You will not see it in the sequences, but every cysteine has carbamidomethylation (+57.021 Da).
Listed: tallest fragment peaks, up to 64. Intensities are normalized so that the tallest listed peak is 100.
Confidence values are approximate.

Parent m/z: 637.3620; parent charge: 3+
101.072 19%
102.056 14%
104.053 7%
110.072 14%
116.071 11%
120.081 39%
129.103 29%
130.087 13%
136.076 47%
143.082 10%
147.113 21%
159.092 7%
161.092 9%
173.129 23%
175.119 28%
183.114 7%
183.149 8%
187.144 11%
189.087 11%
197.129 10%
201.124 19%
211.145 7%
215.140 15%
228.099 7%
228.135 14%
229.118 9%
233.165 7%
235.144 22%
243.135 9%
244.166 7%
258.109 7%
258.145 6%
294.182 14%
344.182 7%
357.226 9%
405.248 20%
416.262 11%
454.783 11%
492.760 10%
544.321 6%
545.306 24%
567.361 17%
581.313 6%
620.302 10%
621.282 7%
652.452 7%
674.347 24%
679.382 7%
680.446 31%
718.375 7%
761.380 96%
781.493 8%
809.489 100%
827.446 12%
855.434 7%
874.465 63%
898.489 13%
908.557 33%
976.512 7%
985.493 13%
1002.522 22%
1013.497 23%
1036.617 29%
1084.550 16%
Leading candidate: TVRPLIEVQLSEEQIR, very high
Elemental formula: C83H144N24O27
Calculated monoisotopic mass: 1909.0633 Da
Precursor mass error: +0.5 ppm
Bond coverage: 12 of 15
Organism: Homo sapiens
Neutral mass: 1909.064 Da
Residues the ladder does not order: T1-V2, P4-L5, Q14-I15
Ions assigned:
| m/z | ion |
|---|---|
| 175.119 | y1 |
| 416.262 | y3 |
| 545.306 | y4 |
| 674.347 | y5 |
| 761.380 | y6 |
| 874.465 | y7 |
| 1002.522 | y8 |
| 201.124 | b2 |
| 357.226 | b3 |
| 567.361 | b5 |
| 680.446 | b6 |
| 809.489 | b7 |
| 405.248 | b7^2+ |
| 908.557 | b8 |
| 454.783 | b8^2+ |
| 1036.617 | b9 |
| 985.493 | y8-NH3 |
| 492.760 | y8-H2O^2+ |
| 183.114 | b2-H2O |
| 173.129 | a2 |
| 652.452 | a6 |
| 781.493 | a7 |
| 183.149 | int. PL-CO |
| 211.145 | int. PL |
| 215.140 | int. IE-CO |
| 228.135 | int. VQ |
| 229.118 | int. EV |
| 243.135 | int. IE |
| 258.109 | int. EQ |
| 101.072 | immonium Q |
| 102.056 | immonium E |

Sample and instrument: Taxonomy: Homo sapiens. The sample: material: kidney tissue; method: LC-MS/MS, Q Exactive HF. Which fragmentation method? HCD.